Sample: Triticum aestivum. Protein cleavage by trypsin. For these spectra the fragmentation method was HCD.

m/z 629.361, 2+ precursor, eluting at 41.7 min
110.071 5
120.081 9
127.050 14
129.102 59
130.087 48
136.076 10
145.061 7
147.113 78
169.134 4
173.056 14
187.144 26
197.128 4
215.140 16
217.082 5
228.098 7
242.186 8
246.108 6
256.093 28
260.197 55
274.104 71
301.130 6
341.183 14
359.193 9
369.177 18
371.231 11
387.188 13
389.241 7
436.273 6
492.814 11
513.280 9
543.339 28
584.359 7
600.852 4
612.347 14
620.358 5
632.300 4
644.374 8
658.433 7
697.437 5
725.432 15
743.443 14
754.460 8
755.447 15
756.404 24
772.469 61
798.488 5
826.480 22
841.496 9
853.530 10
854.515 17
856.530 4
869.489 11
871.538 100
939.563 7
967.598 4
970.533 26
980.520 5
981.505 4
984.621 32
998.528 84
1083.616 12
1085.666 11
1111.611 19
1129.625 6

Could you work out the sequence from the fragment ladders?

For precursor m/z 629.361 and charge 2+: neutral mass 1256.707 Da.

Reading the y ions from the C-terminus, with water plus a proton (19.018) as the start:
y1 147.113: +128.095 = K
y2 260.197: +113.084 = L/I
y3 389.241: +129.044 = E
y ion 772.469: +383.228 = a gap, left open
y ion 871.538: +99.069 = V
y ion 984.621: +113.083 = L/I
y ion 1085.666: +101.045 = T
MH+ - last y ion: 172.05 = a gap that may be D + G (this step gives no order)

Take a proton (1.007) as the start and read the b series from the N-terminus:
b2 173.056: +172.049 = a gap that may be D + G (this step gives no order)
b3 274.104: +101.048 = T
b4 387.188: +113.084 = L/I
b ion 756.404: +369.216 = a gap, left open
b ion 869.489: +113.085 = L/I
b ion 998.528: +129.039 = E
b ion 1111.611: +113.083 = L/I
Delta (MH+ - H2O - last b): 128.09 = K

From b 756.404, y 772.469 and the neutral mass: 270.15 = a gap that may be N + R (this step gives no order)

These steps get as far as <172.049>TLV<270.15>LELK, leaving the gaps open. L stands for leucine or isoleucine, which have the same mass.

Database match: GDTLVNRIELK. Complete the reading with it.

GD accounts for the 172.049 gap (calc. 172.048).
NR accounts for the 270.15 gap (calc. 270.144).
The peptide's calculated mass is 1256.709 Da.

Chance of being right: 99%
Fragment annotation: y1-18 129.10, y1-17 130.09, a2 145.06, y1 147.11, b2 173.06, int(TL-28) 187.14, int(TL-18) 197.13, int(TL) 215.14, int(DT) 217.08, y2-18 242.19, a3 246.11, b3-18 256.09, y2 260.20, b3 274.10, a4 359.19, b4-18 369.18, y3-18 371.23, b4 387.19, y3 389.24, y7(2+) 436.27, y8(2+) 492.81, int(NRIE) 513.28, y9(2+) 543.34, y10(2+) 600.85, parent-18(2+) 620.36, y6-18 754.46, y6-17 755.45, b7 756.40, y6 772.47, a8 841.50, y7-18 853.53, y7-17 854.52, b8 869.49, y7 871.54, y8-17 967.60, a9 970.53, b9-18 980.52, b9-17 981.51, y8 984.62, b9 998.53, a10 1083.62, y9 1085.67, b10 1111.61